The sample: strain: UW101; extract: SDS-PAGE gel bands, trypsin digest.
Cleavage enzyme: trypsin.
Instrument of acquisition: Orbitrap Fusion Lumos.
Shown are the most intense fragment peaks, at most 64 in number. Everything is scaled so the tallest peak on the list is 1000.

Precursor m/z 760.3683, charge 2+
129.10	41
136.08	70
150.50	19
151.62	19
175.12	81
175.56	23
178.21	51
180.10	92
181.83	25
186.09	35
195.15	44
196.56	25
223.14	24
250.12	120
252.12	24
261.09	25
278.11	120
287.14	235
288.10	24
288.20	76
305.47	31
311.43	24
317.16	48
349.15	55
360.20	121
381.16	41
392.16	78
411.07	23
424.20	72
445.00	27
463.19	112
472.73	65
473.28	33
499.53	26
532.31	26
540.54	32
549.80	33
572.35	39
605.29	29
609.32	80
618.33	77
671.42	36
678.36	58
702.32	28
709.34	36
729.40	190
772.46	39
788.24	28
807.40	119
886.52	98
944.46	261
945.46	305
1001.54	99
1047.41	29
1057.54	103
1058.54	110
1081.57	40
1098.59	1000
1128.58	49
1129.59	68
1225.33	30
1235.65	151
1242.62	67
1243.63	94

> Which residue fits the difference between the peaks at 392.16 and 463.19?
A difference of 71.03 is observed; it matches alanine (A), residue mass 71.04.

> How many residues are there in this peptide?
The peptide has 12 residues.

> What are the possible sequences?
NYNAIHENFEIR
Posterior probability: 0.99

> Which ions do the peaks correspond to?
175.12 → y1
288.20 → y2
678.36 → y5
807.40 → y6
944.46 → y7
472.73 → y7++
1057.54 → y8
1128.58 → y9
1242.62 → y10
278.11 → b2
392.16 → b3
463.19 → b4
261.09 → b2-NH3
250.12 → a2
349.15 → internal YNA
136.08 → Y immonium
945.46 → y7 M+1
1058.54 → y8 M+1
1129.59 → y9 M+1
1243.63 → y10 M+1

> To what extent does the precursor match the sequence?
From the calculated m/z, 760.3680, an error of +0.3 ppm follows.

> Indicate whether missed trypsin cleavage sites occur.
None.

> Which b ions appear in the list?
b2, b3 and b4.